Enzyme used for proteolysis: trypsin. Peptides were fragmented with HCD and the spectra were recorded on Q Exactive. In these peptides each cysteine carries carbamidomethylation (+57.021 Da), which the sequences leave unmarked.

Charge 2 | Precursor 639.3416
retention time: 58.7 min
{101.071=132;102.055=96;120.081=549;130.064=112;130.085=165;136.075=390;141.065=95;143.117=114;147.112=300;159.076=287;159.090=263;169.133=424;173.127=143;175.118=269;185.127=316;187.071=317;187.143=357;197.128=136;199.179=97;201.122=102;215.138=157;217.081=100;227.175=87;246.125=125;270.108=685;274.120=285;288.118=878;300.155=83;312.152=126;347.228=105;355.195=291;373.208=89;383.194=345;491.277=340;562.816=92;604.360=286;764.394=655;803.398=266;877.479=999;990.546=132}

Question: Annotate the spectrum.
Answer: 877.479 y8, 288.118 b3, 270.108 b3-H2O, 764.394 y7, 187.143 internal TI-CO, 383.194 b4-H2O, 491.277 y5, 187.071 b2, 147.112 y1, 159.076 a2, 604.360 y6, 274.120 internal LC, 130.085 y1-NH3, 215.138 internal TI, 173.127 internal SL-CO, 197.128 internal TI-H2O, 246.125 internal LC-CO, 347.228 y3, 201.122 internal SL, 217.081 internal DT, 199.179 internal IL-CO, 227.175 internal IL

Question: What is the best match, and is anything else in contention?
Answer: ADTILCLGSSLK
Posterior probability: 99%
Alternatives: none

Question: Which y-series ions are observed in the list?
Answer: y1, y3, y5, y6, y7 and y8.

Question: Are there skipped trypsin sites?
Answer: None present.

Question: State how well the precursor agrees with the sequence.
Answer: Compared with the calculated m/z (639.3421), the error amounts to -0.8 ppm.

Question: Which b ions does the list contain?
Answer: b2 and b3.